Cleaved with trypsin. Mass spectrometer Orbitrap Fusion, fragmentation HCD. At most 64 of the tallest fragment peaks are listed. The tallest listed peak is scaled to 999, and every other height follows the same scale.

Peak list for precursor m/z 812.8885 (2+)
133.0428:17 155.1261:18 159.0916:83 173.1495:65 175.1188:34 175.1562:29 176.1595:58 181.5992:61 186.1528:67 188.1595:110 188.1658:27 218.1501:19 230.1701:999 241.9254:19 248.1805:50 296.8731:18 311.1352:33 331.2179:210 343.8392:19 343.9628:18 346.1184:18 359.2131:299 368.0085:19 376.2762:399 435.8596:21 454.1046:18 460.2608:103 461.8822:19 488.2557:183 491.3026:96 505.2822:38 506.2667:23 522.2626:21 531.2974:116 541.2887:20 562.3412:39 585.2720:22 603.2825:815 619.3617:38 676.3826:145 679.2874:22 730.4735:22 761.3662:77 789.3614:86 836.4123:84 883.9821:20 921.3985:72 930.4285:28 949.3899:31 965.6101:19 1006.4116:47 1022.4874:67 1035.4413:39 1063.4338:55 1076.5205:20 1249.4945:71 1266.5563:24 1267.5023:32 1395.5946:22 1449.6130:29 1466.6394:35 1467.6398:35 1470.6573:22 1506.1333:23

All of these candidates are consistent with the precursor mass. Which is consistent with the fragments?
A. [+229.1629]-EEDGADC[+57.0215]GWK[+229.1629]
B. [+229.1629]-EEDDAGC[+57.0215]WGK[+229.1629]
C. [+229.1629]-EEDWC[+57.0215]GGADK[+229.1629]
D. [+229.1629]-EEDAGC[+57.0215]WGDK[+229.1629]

The answer is C.

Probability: 0.99
Peak labels: 230.1701 cleaved tag, 603.2825 b3, 376.2762 y1, 359.2131 b1, 331.2179 a1, 488.2557 b2, 676.3826 y5, 460.2608 a2, 491.3026 y2, 789.3614 b4, 836.4123 y6, 159.0916 immonium W, 761.3662 a4, 921.3985 a5, 1249.4945 b9, 1022.4874 y7, 1063.4338 b7, 1006.4116 b6, 1035.4413 a7, 562.3412 y3, 619.3617 y4, 949.3899 b5, 1266.5563 y9, 585.2720 b3-18, 346.1184 int. C[+57.0215]GGA, 133.0428 immonium C(cam)